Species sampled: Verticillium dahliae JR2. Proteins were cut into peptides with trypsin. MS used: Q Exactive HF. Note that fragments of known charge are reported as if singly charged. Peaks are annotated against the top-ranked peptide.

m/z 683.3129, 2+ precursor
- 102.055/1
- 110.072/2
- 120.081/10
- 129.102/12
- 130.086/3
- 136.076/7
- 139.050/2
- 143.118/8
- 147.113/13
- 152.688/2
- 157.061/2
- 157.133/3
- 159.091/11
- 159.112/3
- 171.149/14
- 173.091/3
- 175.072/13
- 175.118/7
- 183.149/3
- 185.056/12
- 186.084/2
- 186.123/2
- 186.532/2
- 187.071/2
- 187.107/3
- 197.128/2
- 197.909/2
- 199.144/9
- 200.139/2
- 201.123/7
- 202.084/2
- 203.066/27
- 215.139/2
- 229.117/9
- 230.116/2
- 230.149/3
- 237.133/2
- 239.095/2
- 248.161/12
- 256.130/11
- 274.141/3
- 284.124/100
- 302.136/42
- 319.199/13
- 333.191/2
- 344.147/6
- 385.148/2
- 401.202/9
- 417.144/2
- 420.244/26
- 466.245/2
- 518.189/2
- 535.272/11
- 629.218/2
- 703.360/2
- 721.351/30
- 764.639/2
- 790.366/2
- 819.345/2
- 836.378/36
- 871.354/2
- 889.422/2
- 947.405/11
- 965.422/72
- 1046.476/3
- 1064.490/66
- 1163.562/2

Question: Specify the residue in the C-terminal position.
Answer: Lysine [K].

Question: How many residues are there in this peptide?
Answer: 12 residues.

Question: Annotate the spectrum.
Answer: 284.124 -> b3-H2O, 965.422 -> y8, 1064.490 -> y9, 302.136 -> b3, 836.378 -> y7, 721.351 -> y6, 203.066 -> b2, 420.244 -> y4, 171.149 -> VV-CO internal, 175.072 -> a2, 147.113 -> y1, 319.199 -> y3, 248.161 -> y2, 185.056 -> b2-H2O, 129.102 -> y1-H2O, 947.405 -> y8-H2O, 159.091 -> immonium W, 535.272 -> y5, 199.144 -> VV internal, 229.117 -> VE internal, 401.202 -> b4, 201.123 -> VE-CO internal, 344.147 -> VED internal, 159.112 -> SV-CO internal, 274.141 -> a3, 230.149 -> y2-H2O, 187.107 -> SV internal, 130.086 -> y1-NH3, 1046.476 -> y9-H2O, 173.091 -> TA internal, 819.345 -> y7-NH3, 417.144 -> DWD internal, 518.189 -> DWDT internal, 1163.562 -> y10, 102.055 -> immonium E

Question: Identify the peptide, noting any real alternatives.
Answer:
- DSVVEDWDTATK - 99%